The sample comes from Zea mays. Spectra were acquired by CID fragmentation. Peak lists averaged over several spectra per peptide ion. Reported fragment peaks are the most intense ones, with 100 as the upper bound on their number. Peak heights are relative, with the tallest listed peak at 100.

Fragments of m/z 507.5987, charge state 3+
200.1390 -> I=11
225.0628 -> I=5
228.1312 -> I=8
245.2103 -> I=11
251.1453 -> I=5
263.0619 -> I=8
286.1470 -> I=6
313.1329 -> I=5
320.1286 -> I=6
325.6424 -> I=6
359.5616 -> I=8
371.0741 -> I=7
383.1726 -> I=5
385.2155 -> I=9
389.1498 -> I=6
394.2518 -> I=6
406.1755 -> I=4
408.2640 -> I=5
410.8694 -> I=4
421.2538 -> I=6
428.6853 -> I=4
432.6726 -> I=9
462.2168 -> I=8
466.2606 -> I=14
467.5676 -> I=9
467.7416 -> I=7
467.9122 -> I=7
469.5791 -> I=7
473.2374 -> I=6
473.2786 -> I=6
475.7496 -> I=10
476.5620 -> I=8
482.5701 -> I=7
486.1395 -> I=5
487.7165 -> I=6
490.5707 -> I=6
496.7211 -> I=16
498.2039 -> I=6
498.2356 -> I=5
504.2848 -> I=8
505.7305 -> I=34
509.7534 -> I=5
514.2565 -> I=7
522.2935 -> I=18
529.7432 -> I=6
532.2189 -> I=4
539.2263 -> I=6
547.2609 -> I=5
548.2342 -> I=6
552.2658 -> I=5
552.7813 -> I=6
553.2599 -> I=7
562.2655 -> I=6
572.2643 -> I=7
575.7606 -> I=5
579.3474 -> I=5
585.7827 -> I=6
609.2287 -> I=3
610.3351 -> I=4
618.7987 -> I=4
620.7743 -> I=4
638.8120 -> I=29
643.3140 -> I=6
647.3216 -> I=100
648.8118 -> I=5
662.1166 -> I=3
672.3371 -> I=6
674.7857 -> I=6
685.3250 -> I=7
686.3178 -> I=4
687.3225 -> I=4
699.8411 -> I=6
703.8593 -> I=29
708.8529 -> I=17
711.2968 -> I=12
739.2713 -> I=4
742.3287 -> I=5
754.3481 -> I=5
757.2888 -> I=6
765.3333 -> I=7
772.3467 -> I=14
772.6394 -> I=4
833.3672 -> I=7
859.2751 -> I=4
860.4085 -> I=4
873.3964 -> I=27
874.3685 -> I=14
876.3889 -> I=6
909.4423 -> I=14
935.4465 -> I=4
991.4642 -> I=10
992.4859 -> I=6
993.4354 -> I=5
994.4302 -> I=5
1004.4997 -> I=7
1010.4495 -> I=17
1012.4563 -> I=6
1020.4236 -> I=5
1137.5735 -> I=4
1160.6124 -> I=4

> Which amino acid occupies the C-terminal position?
Lysine, i.e. K.

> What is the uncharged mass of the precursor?
(m/z − 1.00728) × 3 = 1519.774 Da.

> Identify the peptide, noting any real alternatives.
NIGLIHTSNGEHTK
ID confidence: 0.99

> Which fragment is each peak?
m/z 647.32: y12++
m/z 505.73: y9++
m/z 703.86: y13++
m/z 638.81: y12-NH3++
m/z 873.40: y8
m/z 1010.45: y9
m/z 496.72: y9-H2O++
m/z 772.35: y7
m/z 200.14: a2
m/z 475.75: b9++
m/z 385.22: y3
m/z 228.13: b2
m/z 685.33: y6
m/z 553.26: y5-H2O
m/z 469.58: y13+++
m/z 514.26: y4
m/z 562.27: y10++
m/z 286.15: y5++
m/z 421.25: internal-GLIH
m/z 251.15: internal-IH
m/z 994.43: y9-NH3 M+1
m/z 993.44: y9-NH3
m/z 754.35: y7-H2O
m/z 428.69: y8-NH3++
m/z 686.32: y6 M+1